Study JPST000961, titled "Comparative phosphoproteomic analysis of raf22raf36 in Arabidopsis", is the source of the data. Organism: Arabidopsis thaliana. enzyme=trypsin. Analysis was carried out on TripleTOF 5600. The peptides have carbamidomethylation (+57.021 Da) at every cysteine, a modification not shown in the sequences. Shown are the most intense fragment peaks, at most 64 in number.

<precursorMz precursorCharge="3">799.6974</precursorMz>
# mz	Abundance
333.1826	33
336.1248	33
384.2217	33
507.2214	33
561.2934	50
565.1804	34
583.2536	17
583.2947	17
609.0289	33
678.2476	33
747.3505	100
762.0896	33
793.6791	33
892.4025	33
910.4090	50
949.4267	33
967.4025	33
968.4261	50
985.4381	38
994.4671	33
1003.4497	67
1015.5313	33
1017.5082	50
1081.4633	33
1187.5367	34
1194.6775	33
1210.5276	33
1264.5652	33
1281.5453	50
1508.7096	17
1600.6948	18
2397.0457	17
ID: DNYGDPEVIIAENGYGEDLGEK, 90%
Mass error: +2.0 ppm
Explained intensity: 56%
Cleavages seen: 9 of 21
Observed mass: 2396.070 Da
Stretches of unproven order: D1-D5, P6-I9, N13-G14, G16-E17, D18-L19, G20-K22
Explained peaks: 333.1826 is y3, 561.2934 is y5, 747.3505 is y7, 910.4090 is y8, 1081.4633 is y10, 1210.5276 is y11, 1281.5453 is y12, 565.1804 is b5, 1003.4497 is b9, 1187.5367 is b11, 892.4025 is y8-H2O, 949.4267 is y9-H2O, 994.4671 is y19-NH3^2, 985.4381 is b9-H2O, 793.6791 is parent-H2O^3